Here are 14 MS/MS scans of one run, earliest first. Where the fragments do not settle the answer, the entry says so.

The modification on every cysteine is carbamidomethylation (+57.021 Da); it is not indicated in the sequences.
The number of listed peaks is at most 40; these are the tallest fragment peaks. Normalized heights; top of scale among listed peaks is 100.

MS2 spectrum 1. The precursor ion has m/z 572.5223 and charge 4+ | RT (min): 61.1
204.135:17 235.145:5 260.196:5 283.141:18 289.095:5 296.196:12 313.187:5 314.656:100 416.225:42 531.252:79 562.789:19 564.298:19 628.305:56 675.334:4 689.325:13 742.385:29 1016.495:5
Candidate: YVDNHGKVTEAYPANPN(+0.98)GSPR (possible, 60%)
Fragment assignments:
235.145,a(2)
283.141,PAN internal
314.656,y(6)++
416.225,y(4)
531.252,y(5)
628.305,y(6)
689.325,b(12)++

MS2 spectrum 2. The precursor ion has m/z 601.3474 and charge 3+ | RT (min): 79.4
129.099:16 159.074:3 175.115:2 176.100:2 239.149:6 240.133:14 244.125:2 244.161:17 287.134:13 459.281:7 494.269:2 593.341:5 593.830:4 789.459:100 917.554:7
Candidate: DLEKITGQKPVVTFAR (probable, 90%)
Fragment assignments:
175.115,y(1)
287.134,TGQ internal
459.281,y(8)++
494.269,y(4)
593.341,y(5)
593.830,y(11)-NH3++
789.459,y(7)
917.554,y(8)

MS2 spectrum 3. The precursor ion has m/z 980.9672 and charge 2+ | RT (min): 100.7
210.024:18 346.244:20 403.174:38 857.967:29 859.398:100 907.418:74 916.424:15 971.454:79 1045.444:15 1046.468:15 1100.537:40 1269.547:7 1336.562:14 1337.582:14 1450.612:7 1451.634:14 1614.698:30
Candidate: RMDEVIDGEYQNYKAK as its M+2 isotope (probable, 90%)
Fragment assignments:
346.244,y(3)
403.174,b(3)
859.398,b(7)
916.424,b(8)
971.454,prec-NH3++
1045.444,b(9)
1100.537,y(9)
1336.562,b(11)
1450.612,b(12)

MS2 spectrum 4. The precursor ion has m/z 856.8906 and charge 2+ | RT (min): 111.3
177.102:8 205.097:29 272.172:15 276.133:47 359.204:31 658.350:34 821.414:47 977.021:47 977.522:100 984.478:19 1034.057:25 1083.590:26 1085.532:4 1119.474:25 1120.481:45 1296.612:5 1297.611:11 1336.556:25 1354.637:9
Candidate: DAGNGPNTYYGEISPR as its M+2 isotope (likely, 80%); else DAGNGPN(+0.98)TYYGEISPR as its M+1 isotope (unlikely, 5%)
Fragment assignments, assuming the first:
272.172,y(2)
359.204,y(3)
658.350,y(6)
821.414,y(7)
984.478,y(8)
1085.532,y(9)
1296.612,y(11)
1297.611,y(11) M+1

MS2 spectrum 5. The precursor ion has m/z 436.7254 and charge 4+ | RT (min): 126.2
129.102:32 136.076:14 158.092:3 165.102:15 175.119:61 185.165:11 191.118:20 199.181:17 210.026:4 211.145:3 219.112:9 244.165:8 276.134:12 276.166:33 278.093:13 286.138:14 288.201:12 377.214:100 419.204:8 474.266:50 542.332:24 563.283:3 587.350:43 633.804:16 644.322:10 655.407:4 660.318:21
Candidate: FQDLLHHGGFNVTTR as its M+2 isotope (probable, 90%)
Fragment assignments:
158.092,y(1)-NH3
175.119,y(1)
276.134,b(2)
276.166,y(2)
377.214,y(3)
563.283,y(10)++
633.804,b(11)++

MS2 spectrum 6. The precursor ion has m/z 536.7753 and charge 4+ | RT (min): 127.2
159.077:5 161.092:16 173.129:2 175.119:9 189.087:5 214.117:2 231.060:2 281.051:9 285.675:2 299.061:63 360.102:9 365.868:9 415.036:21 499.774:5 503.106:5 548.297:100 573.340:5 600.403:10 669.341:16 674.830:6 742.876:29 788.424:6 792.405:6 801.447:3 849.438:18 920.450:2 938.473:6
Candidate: TSGTVNVFGHDLDREPSALK as its M+1 isotope (probable, 90%)
Fragment assignments:
161.092,a(2)
189.087,b(2)
669.341,y(12)++
742.876,y(13)++
792.405,y(14)++
849.438,y(15)++

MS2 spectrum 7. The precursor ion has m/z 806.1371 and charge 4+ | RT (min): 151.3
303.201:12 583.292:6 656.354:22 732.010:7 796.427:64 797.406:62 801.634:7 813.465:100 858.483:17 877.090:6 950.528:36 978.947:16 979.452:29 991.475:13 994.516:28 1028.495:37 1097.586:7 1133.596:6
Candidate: FTDTKGIQHHVTMPSRDALDEDFFEVGK as its M+1 isotope (unlikely, 25%); else FTDTKGIQHHVTMPSRDALEDDFFEVGK as its M+1 isotope (unlikely, 20%); else FTDTKGIQHHVTM(+15.99)PARDALDEDFFEVGK as its M+1 isotope (unlikely, 10%)
Fragment assignments, assuming the first:
303.201,y(3)
583.292,b(10)++
797.406,b(14)++
801.634,prec-NH3++++
978.947,y(17)++
979.452,y(17)++ M+1
991.475,y(26)+++
1028.495,y(18)++

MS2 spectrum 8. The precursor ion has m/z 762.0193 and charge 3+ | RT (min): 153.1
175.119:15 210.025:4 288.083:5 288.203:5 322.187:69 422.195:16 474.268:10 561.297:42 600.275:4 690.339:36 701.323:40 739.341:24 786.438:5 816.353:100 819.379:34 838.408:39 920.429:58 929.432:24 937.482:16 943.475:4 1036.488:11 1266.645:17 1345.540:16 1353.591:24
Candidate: KSMTYQVVDGDEIDTYDFR as its M+2 isotope (confident, 99%)
Fragment assignments:
175.119,y(1)
288.083,DGD internal
322.187,y(2)
600.275,y(4)
701.323,y(5)
739.341,b(6)
816.353,y(6)
838.408,b(7)
929.432,y(7)
937.482,b(8)
1345.540,y(11)
1353.591,b(12)

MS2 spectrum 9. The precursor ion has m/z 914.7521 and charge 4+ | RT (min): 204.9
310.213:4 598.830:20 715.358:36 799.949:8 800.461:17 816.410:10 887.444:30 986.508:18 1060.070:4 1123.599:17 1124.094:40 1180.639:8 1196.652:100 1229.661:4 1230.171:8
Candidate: LSVVSNKFINTMTQKPTVEQLVPLVATPDQDLK as its M+2 isotope (possible, 55%)
Fragment assignments:
310.213,LVP internal
598.830,y(11)++
715.358,y(6)
816.410,y(7)
887.444,y(8)
986.508,y(9)
1123.599,b(20)++
1124.094,b(20)++ M+1
1196.652,y(11)
1229.661,b(22)++
1230.171,b(22)++ M+1

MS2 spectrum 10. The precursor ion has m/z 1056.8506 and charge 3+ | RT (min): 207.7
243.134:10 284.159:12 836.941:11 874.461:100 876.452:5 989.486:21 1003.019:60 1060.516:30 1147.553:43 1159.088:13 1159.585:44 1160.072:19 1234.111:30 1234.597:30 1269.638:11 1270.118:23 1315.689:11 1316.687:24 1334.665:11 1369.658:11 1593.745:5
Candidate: STIEAQAGSEDLRSLYADLSADPSDTVSLR as its M+1 isotope (possible, 40%); else STLEAQAGSEDLRSLYADLSADPSDTVSLR as its M+1 isotope (unlikely, 15%)
Fragment assignments, assuming the first:
243.134,IE internal
284.159,b(3)-H2O
874.461,y(8)
989.486,y(9)
1060.516,y(10)
1147.553,y(11)
1234.111,y(23)++
1269.638,y(24)++

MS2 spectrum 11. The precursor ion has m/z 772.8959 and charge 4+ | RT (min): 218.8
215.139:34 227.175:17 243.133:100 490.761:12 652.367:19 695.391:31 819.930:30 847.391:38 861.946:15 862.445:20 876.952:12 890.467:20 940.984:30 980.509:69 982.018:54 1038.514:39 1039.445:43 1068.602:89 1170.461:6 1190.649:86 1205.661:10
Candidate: TVILHMPMDPATGPYAWHPGIAIEELAR as its M+2 isotope (probable, 90%)
Fragment assignments:
695.391,b(6)
861.946,y(15)++
862.445,y(15)++ M+1
890.467,y(16)++
940.984,y(17)++
1038.514,b(9)
1068.602,y(10)
1205.661,y(11)

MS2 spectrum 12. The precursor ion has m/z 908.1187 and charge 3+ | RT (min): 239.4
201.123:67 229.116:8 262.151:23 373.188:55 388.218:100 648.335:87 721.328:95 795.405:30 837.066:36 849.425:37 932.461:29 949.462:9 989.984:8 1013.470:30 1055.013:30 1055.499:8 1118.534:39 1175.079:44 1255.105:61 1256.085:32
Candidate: VLCLQEDSADRVIEMLKGAMAESR as its M+1 isotope (probable, 90%)
Fragment assignments:
262.151,y(2)
373.188,b(3)
721.328,y(7)
837.066,y(22)+++
849.425,y(8)
932.461,y(17)++
989.984,y(18)++
1118.534,y(20)++
1175.079,y(21)++
1255.105,y(22)++

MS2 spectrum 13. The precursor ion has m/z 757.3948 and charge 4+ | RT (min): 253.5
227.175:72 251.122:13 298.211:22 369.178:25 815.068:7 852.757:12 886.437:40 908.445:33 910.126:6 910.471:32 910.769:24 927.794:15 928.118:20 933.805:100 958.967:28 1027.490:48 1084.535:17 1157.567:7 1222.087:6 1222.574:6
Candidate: LLAATIEFLHTATLLHDDVVDMSGMRR as its M+1 isotope (probable, 90%)
Fragment assignments:
227.175,b(2)
298.211,b(3)
369.178,y(6)++
815.068,y(21)+++
852.757,y(22)+++
886.437,y(23)+++
908.445,y(16)++
910.126,y(24)+++
933.805,y(25)+++
958.967,y(17)++
1027.490,y(18)++
1157.567,y(20)++
1222.087,y(21)++

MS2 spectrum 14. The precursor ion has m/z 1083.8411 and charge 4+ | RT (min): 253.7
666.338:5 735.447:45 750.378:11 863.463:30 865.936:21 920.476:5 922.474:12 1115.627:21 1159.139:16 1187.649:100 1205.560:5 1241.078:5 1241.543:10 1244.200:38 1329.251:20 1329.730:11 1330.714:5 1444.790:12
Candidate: ALEIRPHLGLDLGWTRFTPTSAPQRIAGGALGVEIGPATHR (possible, 45%); else AGEHLLEIGPGQGALTEGLLGSGAQLDVVELDKDLVPILQHK as its M+2 isotope (unlikely, 15%); else GALLRPLGSVVYFLPPYVITPEQIDFLAEVASEGIDIATR as its M+2 isotope (unlikely, 15%)
Fragment assignments, assuming the first:
1329.730,b(24)++
1330.714,y(26)++
1444.790,prec+++

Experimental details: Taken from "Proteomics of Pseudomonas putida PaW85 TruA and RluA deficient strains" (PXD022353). The sample derives from Pseudomonas putida KT2440. Digested with trypsin. Instrument: LTQ Orbitrap XL.